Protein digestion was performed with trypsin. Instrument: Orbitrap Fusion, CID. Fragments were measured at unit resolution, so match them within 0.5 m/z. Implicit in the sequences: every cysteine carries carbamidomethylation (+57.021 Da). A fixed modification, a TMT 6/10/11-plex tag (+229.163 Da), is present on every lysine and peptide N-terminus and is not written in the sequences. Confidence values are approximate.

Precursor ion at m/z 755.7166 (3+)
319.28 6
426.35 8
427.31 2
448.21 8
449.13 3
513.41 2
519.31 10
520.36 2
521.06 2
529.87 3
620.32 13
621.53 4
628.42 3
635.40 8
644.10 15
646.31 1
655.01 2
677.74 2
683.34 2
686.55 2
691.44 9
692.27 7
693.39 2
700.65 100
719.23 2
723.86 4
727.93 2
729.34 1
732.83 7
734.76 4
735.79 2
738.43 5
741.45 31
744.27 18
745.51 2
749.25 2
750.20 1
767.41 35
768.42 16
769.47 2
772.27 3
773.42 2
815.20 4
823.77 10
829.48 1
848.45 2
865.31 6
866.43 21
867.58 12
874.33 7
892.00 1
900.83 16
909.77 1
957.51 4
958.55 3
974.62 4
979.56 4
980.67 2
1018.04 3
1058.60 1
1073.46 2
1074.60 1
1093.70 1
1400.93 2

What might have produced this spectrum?
PVSDGSGQTNNLVFTAESGR
Assignment confidence: secure, 99%

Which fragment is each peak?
{"319.28": "y3", "448.21": "y4", "519.31": "y5", "620.32": "y6", "767.41": "y7", "866.43": "y8", "979.56": "y9", "426.35": "b2", "628.42": "b4", "829.48": "b7", "957.51": "b8", "1058.60": "b9", "644.10": "b11^2", "700.65": "b12^2", "823.77": "b14^2", "848.45": "y8-H2O", "738.43": "y14-H2O^2", "691.44": "b12-H2O^2", "900.83": "b16-H2O^2", "427.31": "b2+i", "449.13": "y4+i", "520.36": "y5+i", "768.42": "y7+i", "867.58": "y8+i", "980.67": "y9+i"}

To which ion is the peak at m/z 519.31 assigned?
The peak at m/z 519.31 is assigned to y5, which represents the last 5 residues (AESGR), charge 1+.

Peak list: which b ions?
b2, b4, b7, b8, b9, b11, b12 and b14.

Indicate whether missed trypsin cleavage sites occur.
None present.

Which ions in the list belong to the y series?
y3, y4, y5, y6, y7, y8 and y9.